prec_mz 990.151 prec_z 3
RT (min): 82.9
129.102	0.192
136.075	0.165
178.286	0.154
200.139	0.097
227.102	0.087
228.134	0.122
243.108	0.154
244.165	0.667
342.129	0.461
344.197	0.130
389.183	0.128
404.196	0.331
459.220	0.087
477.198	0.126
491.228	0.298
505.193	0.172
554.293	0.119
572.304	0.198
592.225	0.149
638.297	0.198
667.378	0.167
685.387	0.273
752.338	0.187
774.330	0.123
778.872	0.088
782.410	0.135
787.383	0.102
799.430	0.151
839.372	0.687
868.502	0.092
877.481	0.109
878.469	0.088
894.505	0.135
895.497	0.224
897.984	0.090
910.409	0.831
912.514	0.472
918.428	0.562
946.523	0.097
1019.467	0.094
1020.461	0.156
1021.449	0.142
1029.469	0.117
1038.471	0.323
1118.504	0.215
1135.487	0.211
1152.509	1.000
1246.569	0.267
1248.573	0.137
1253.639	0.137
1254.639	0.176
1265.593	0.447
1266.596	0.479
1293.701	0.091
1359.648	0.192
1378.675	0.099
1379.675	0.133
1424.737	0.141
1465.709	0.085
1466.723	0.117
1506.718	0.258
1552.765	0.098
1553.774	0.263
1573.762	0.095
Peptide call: ESNKLINLPEDYSSLINQASNFSC[+57.0215]PK
Confidence in the match: confident, 99%
Mods: carbamidomethylation on C24
Intensity explained: 72%
Backbone bonds with an ion: 18 of 25
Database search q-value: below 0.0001
Protein match: E3 ubiquitin-protein ligase UBR2 (UBR2, Q8IWV8)
Residues: 1596-1621
Taxon: Homo sapiens
Observed mass: 2967.431 Da
Residues the ladder does not order: E1-K4, P9-D11, Y12-S13, P25-K26
Ions assigned: 129.102 y_1-H2O, 136.075 Y immonium, 200.139 IN-CO internal, 227.102 PE internal, 228.134 IN internal, 243.108 NQ internal, 244.165 y_2, 342.129 PED internal, 404.196 y_3, 459.220 b_4, 491.228 y_4, 505.193 PEDY internal, 554.293 b_5-H2O, 572.304 b_5, 592.225 PEDYS internal, 638.297 y_5, 667.378 b_6-H2O, 685.387 b_6, 752.338 y_6, 782.410 b_7-NH3, 799.430 b_7, 839.372 y_7, 894.505 b_8-H2O, 910.409 y_8, 912.514 b_8, 1020.461 y_9-H2O, 1021.449 y_9-NH3, 1038.471 y_9, 1135.487 y_10-NH3, 1152.509 y_10, 1248.573 y_11-NH3, 1253.639 b_11, 1254.639 b_11 13C, 1265.593 y_11, 1266.596 y_11 13C, 1378.675 y_12, 1379.675 y_12 13C, 1465.709 y_13, 1466.723 y_13 13C

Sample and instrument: Material from Homo sapiens was analysed. Sample details: strain: U2OS; material: cells; genotype: overexpression of TMEM55B-GFP; extract: GFP immunoprecipitation, gel bands. The protease here was trypsin. The measurements used Orbitrap Fusion Lumos as the mass spectrometer and HCD for fragmentation.